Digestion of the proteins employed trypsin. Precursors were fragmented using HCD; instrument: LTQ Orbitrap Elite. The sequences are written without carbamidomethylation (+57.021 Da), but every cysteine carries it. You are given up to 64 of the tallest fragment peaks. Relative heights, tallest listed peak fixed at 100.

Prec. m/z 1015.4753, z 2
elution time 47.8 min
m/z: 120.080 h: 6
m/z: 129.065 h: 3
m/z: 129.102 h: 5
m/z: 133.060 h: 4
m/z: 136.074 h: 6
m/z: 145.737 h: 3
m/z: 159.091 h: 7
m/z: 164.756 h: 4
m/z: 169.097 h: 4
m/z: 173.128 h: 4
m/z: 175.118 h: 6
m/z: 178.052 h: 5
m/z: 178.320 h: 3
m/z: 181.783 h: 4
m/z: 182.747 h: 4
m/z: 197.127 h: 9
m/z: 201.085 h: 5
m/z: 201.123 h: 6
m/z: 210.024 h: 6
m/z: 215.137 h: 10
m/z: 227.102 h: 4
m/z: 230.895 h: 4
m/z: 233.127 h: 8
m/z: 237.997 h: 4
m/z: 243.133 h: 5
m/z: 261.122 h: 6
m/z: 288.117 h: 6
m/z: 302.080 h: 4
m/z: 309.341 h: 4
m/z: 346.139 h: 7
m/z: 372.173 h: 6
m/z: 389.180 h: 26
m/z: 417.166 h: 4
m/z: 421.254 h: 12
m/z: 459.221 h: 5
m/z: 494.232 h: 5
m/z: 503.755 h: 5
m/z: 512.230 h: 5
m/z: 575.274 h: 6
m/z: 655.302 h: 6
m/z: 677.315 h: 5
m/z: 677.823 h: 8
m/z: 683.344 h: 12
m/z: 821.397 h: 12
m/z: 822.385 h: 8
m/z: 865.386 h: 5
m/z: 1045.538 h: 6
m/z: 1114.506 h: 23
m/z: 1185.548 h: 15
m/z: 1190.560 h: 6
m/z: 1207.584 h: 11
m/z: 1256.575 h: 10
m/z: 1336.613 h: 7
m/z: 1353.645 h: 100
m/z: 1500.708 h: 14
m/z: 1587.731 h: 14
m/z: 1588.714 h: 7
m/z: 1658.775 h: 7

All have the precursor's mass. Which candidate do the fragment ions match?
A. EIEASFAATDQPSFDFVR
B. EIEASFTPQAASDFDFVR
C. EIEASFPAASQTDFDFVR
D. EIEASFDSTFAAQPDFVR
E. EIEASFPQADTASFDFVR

C

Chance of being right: 0.99
Annotated peaks: y1 (175.12) | y3 (421.25) | y5 (683.34) | y9 (1114.51) | y10 (1185.55) | y11 (1256.58) | y12 (1353.65) | y13 (1500.71) | y14 (1587.73) | y15 (1658.78) | b2 (243.13) | b3 (372.17) | b6 (677.32) | y12-NH3 (1336.61) | b5-H2O (512.23) | a2 (215.14) | internal PA (169.10) | internal EA (201.09) | internal EAS (288.12) | immonium F (120.08)